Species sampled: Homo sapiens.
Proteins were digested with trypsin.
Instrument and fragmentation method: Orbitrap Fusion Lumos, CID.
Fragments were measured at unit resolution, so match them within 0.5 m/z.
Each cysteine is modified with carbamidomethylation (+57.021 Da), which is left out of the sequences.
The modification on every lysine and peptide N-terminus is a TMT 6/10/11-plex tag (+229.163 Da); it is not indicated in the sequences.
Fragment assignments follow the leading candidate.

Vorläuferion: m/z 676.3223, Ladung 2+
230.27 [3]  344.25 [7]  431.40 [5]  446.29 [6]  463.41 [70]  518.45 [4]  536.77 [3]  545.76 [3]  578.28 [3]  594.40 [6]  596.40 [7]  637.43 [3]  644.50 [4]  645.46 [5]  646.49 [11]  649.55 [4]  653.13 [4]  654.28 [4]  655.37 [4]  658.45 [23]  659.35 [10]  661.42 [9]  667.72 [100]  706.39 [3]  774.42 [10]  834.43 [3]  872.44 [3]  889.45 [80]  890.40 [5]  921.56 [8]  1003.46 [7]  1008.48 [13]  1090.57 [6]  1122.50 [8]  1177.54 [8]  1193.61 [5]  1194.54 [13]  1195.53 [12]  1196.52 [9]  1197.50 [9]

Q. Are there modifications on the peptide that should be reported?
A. Nope.

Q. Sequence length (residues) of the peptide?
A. Residue count: 10.

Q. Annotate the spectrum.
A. 344.25 = b1; 431.40 = b2; 446.29 = y4-NH3; 463.41 = y4; 518.45 = b3; 578.28 = y5; 646.49 = b4; 667.72 = precursor-H2O²⁺; 706.39 = y6; 774.42 = b5; 834.43 = y7; 872.44 = b6-NH3; 889.45 = b6; 890.40 = b6 M+1; 921.56 = y8; 1003.46 = b7; 1008.48 = y9; 1090.57 = b8; 1177.54 = b9

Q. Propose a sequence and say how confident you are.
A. NSSQQDNSSR
Confidence: secure, 99%

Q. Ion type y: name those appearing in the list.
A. y4, y5, y6, y7, y8 and y9.

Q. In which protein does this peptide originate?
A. Remodeling and spacing factor 1 (RSF1, Q96T23), residues 216 to 225.